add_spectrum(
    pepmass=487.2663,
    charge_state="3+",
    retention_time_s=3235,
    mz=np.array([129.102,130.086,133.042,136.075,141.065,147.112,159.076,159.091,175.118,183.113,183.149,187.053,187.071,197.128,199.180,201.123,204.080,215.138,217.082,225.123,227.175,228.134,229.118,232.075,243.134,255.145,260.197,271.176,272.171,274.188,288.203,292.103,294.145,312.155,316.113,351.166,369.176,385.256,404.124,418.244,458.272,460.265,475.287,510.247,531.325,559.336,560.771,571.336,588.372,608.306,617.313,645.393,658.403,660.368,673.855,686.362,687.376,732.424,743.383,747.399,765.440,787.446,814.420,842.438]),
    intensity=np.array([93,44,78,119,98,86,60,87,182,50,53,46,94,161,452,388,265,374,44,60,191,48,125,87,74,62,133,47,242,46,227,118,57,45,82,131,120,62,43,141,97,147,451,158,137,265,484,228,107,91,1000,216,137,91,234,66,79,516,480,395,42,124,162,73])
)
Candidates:
#1 LLLTC(cam)C(cam)SALRPR (confident)
Formula: C61H110N20O17S2
Precursor mass error: -2.0 ppm
Backbone bonds with an ion: 6 of 11
From protein: Transmembrane protein 176A (TMEM176A, Q96HP8)
Protein positions: 32-43
Protein's organism: Homo sapiens
Residues the ladder does not order: C5-R10
Peak labels:
mz,ion
175.118,y1
272.171,y2
510.247,y8^2+
560.771,y9^2+
617.313,y10^2+
673.855,y11^2+
227.175,b2
255.145,y2-NH3
608.306,y10-H2O^2+
199.180,a2
133.042,immonium C(cam)
Probable second peptide in the scan: ELSGLGSALK, charge 2, m/z 487.78; its peaks: y1 147.112, b2 243.134, y2 260.197, y5 475.287, y6 588.372, y7 645.393, y8 732.424

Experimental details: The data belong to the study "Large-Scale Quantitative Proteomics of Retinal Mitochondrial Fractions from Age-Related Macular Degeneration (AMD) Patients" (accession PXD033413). The biological source of the sample is Homo sapiens. Digestion protease: trypsin. The experiment used Orbitrap Fusion Lumos as its mass spectrometer.